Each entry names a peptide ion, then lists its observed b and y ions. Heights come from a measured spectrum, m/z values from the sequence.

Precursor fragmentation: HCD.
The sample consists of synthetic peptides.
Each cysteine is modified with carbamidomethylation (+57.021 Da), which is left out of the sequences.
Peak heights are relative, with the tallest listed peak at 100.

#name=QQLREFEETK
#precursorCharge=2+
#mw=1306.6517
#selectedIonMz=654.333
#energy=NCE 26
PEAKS
147.1128 | 34 <y1>; 248.1605 | 100 <y2>; 377.2031 | 22 <y3>; 530.7565 | 8 <b8++>; 581.2804 | 6 <b9++>; 653.3141 | 7 <y5>; 931.4632 | 37 <b7>; 1051.5419 | 16 <y8>; 1060.5059 | 97 <b8>; 1161.5535 | 34 <b9>
$$$$

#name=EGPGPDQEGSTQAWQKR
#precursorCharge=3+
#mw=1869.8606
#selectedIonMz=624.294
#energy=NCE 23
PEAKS
341.1456 | 5 <b4>; 531.2780 | 15 <y9++>; 595.7993 | 18 <y10++>; 659.8286 | 18 <y11++>; 717.3420 | 13 <y12++>; 765.8684 | 100 <y13++>; 794.3792 | 38 <y14++>; 842.9055 | 10 <y15++>
$$$$

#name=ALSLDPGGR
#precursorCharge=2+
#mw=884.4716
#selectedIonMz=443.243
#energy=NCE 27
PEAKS
185.1284 | 28 <b2>; 193.6110 | 2 <y4++>; 251.1244 | 1 <y5++>; 272.1605 | 10 <b3>; 351.1825 | 1 <y7++>; 386.2146 | 100 <y4>; 407.7245 | 1 <y8++>; 500.2715 | 1 <b5>; 501.2416 | 20 <y5>; 614.3256 | 10 <y6>;
701.3577 | 61 <y7>
$$$$

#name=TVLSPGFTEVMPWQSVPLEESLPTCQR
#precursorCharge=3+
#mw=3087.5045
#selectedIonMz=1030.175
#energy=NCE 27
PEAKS
175.1190 | 2 <y1>; 201.1234 | 11 <b2>; 314.2074 | 8 <b3>; 401.2395 | 12 <b4>; 463.2082 | 3 <y3>; 564.2559 | 2 <y4>; 661.3086 | 57 <y5>; 665.3270 | 41 <y11++>; 702.3821 | 6 <b7>; 714.8612 | 3 <y12++>;
774.3927 | 7 <y6>; 803.4298 | 3 <b8>; 822.4065 | 6 <y14++>; 861.4247 | 11 <y7>; 932.4724 | 5 <b9>; 963.9725 | 5 <y16++>; 990.4673 | 11 <y8>; 1029.4928 | 5 <y17++>; 1031.5408 | 12 <b10>; 1119.5099 | 11 <y9>;
1162.5813 | 21 <b11>; 1232.5940 | 4 <y10>; 1259.6340 | 1 <b12>; 1329.6467 | 100 <y11>; 1344.6434 | 3 <y23++>; 1428.7151 | 3 <y12>; 1444.7015 | 1 <y25++>; 1445.7134 | 5 <b13>; 1515.7472 | 4 <y13>; 1643.8058 | 2 <y14>;
1759.8723 | 6 <b16>
$$$$